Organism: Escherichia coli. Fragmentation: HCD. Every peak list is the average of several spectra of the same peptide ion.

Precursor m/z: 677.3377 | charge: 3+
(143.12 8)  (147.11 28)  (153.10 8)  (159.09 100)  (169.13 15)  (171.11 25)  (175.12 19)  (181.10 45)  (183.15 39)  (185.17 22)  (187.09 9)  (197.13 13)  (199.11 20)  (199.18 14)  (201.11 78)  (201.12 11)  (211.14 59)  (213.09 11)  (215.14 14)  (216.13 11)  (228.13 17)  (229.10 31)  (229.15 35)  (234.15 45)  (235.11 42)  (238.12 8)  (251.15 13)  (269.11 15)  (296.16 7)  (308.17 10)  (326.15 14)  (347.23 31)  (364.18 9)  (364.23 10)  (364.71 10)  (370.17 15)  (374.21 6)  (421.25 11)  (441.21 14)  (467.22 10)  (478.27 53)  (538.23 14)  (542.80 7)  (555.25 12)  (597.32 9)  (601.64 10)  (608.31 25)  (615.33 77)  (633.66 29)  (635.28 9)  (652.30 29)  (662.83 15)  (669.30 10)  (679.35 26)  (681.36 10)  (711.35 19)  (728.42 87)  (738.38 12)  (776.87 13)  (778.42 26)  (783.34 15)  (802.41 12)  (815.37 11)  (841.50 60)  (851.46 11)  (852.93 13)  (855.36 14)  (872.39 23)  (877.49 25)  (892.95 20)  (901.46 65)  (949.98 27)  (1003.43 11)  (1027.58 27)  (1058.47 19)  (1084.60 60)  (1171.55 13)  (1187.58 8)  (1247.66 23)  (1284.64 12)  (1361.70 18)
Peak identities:
| m/z | ion |
|---|---|
| 159.09 | W immonium |
| 728.42 | y6 |
| 201.11 | a2 |
| 615.33 | y5 |
| 901.46 | y16(2+) |
| 1084.60 | y9 |
| 841.50 | y7 |
| 478.27 | y4 |
| 234.15 | y2 |
| 181.10 | int. PT-H2O |
| 347.23 | y3 |
| 229.10 | b2 |
| 633.66 | y17(3+) |
| 147.11 | y1 |
| 1027.58 | y8 |
| 949.98 | y17(2+) |
| 171.11 | int. PT-CO |
| 1247.66 | y10 |
| 199.11 | int. PT |
| 892.95 | y16-NH3(2+) |
| 1361.70 | y11 |
| 783.34 | b8 |
| 269.11 | int. HM |
| 370.17 | int. PTGN |
| 441.21 | int. PTGNA |
| 326.15 | b3 |
| 776.87 | b14(2+) |
| 251.15 | int. LH |
| 852.93 | y15(2+) |
| 555.25 | int. PTGNAN |
| 802.41 | y14(2+) |
| 421.25 | y7(2+) |
| 201.12 | int. LS |
| 1003.43 | b10 |
| 216.13 | y2-H2O |
| 364.71 | y6(2+) |
| 669.30 | b7 |
| 308.17 | y5(2+) |
| 364.23 | int. ILH |
| 467.22 | int. PPTGN |
| 681.36 | y11(2+) |
| 597.32 | y5-H2O |
| 542.80 | y9(2+) |
| 296.16 | int. PPT |
Plausible peptides:
  MPPTGNANYGWILHMLSK, firm, 99%
Share of listed intensity explained: 64%